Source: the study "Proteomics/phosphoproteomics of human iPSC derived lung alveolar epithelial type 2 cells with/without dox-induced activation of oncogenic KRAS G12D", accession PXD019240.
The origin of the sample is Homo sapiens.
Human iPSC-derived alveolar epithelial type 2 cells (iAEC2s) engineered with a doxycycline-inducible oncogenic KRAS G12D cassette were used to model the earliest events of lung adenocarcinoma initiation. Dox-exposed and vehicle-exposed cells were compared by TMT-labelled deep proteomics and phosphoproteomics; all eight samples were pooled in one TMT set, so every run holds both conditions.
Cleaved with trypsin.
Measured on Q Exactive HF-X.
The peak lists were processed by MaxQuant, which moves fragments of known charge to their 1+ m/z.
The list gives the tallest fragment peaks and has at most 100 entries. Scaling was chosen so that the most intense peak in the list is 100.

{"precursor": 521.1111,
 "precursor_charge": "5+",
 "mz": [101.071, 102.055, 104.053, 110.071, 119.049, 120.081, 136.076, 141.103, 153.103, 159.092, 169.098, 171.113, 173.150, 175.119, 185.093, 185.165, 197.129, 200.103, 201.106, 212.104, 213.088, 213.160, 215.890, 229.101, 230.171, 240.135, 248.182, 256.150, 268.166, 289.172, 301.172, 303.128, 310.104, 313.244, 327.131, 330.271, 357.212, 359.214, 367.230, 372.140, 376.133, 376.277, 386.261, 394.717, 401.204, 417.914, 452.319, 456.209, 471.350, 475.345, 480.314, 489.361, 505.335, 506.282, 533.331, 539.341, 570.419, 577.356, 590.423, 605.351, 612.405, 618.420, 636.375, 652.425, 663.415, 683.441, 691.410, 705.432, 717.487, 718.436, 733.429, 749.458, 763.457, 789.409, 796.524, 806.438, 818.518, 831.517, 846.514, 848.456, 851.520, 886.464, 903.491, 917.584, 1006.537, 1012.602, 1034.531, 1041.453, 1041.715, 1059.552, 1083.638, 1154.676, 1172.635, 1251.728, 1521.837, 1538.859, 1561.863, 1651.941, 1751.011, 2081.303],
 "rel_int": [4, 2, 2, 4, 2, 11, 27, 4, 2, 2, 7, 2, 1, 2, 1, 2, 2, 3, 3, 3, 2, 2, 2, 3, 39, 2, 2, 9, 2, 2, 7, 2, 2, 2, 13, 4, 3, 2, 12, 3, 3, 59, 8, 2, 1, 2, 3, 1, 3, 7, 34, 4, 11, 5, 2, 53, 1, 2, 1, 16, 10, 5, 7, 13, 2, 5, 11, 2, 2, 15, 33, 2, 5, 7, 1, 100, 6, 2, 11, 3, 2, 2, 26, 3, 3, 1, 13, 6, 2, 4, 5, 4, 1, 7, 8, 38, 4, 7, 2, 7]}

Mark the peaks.
y1 (376.277) | y2 (539.341) | y3 (652.425) | y5 (851.520) | b1 (367.230) | b2 (480.314) | b4 (691.410) | b5 (806.438) | b6 (903.491) | b7 (1034.531) | b9 (1538.859) | b10 (1651.941) | b11 (1751.011) | y4-NH3 (763.457) | b5-NH3 (789.409) | b5-H2O 2+ (394.717) | b6-NH3 (886.464) | b9-NH3 (1521.837) | a2 (452.319) | a4 (663.415) | a7 (1006.537) | VA internal (171.113) | DP-CO internal (185.093) | LV-CO internal (185.165) | AQ internal (200.103) | PM-CO internal (201.106) | PN internal (212.104) | DP internal (213.088) | LV internal (213.160) | PM internal (229.101) | PND internal (327.131) | K[TMT6plex]L internal (471.350) | FK[TMT6plex] internal (505.335) | K[TMT6plex]LV internal (570.419) | FK[TMT6plex]L internal (618.420) | MFK[TMT6plex] internal (636.375) | FK[TMT6plex]LV internal (717.487) | PMFK[TMT6plex] internal (733.429) | MFK[TMT6plex]L internal (749.458) | PMFK[TMT6plex]L internal (846.514) | immonium Q (101.071) | immonium M (104.053) | immonium H (110.071) | immonium F (120.081) | immonium Y (136.076) | whole tag (230.171)

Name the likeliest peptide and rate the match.
#1 [TMT6plex]-HLPNDPMFK[TMT6plex]LVAQLYK[TMT6plex]: 99%

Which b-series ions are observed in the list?
b1, b2, b4, b5, b6, b7, b9, b10 and b11.

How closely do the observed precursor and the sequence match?
Error in ppm: +2.7 (calculated m/z 521.1097).

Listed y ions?
y1, y2, y3 and y5.

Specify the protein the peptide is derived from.
Citrate synthase, mitochondrial (CS, O75390), residues 367 to 382.